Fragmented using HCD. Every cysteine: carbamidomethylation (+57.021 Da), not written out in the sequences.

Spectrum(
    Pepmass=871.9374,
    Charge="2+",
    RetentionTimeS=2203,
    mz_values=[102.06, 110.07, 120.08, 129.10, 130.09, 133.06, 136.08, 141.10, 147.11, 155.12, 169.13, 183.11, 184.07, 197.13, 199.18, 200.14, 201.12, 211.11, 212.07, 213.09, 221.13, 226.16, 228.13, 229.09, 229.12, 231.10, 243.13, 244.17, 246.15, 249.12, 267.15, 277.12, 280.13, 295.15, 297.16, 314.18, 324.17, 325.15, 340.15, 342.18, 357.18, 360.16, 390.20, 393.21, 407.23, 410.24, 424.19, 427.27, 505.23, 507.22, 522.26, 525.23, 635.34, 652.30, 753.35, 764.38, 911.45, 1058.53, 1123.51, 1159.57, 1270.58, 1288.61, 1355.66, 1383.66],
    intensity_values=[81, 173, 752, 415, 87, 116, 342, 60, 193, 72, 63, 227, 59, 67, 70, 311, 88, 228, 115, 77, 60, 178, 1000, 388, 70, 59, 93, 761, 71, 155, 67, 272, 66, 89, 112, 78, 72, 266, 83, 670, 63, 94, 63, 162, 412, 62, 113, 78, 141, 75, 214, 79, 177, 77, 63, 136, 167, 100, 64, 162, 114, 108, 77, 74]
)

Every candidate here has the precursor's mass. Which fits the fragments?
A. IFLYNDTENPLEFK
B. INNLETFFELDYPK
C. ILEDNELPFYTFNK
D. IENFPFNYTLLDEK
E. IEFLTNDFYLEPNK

B

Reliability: 0.99
Marked peaks:
imm(E) 102.06
imm(F) 120.08
y1-H2O 129.10
y1-NH3 130.09
imm(Y) 136.08
y1 147.11
a2 200.14
LD-CO internal 201.12
b2-NH3 211.11
ET-H2O internal 213.09
TF-CO internal 221.13
y2-H2O 226.16
b2 228.13
NN internal 229.09
LD internal 229.12
ET internal 231.10
LE internal 243.13
y2 244.17
TF internal 249.12
FF-CO internal 267.15
FE internal 277.12
FF internal 295.15
a3 314.18
b3-H2O 324.17
b3-NH3 325.15
b3 342.18
NLE internal 357.18
y3-NH3 390.20
y3 407.23
FFE internal 424.19
y4-NH3 505.23
y4 522.26
ETFF internal 525.23
y5 635.34
y6 764.38
y7 911.45
y8 1058.53
y9 1159.57
y10 1288.61